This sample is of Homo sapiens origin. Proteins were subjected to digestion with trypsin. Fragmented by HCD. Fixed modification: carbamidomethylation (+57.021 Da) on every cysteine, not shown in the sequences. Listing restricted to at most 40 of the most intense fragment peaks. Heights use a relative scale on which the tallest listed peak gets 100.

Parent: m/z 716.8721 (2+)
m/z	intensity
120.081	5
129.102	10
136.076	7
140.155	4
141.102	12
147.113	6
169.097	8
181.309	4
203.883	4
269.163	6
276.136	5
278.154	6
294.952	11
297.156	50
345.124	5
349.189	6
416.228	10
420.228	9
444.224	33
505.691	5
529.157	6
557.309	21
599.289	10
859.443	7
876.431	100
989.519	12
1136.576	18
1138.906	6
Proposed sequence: PAQFLPEMVAAMK
Confidence: 0.99
Also possible: nothing close
Modified residues: none; Molecular formula: C65H105N15O17S2; Calculated monoisotopic mass: 1431.7254 Da; Precursor error: +2.9 ppm; Source protein: Leucine-rich repeat-containing protein 41 (LRRC41, Q15345); Residues: 687-699
Peak assignments: 120.08 (imm. F); 129.10 (y1-H2O); 141.10 (a2); 147.11 (y1); 169.10 (b2); 269.16 (a3); 276.14 (internal-QF); 278.15 (y2); 297.16 (b3); 349.19 (y3); 416.23 (a4); 420.23 (y4); 444.22 (b4); 557.31 (b5); 599.29 (internal-PEMVAA); 876.43 (y8); 989.52 (y9); 1136.58 (y10)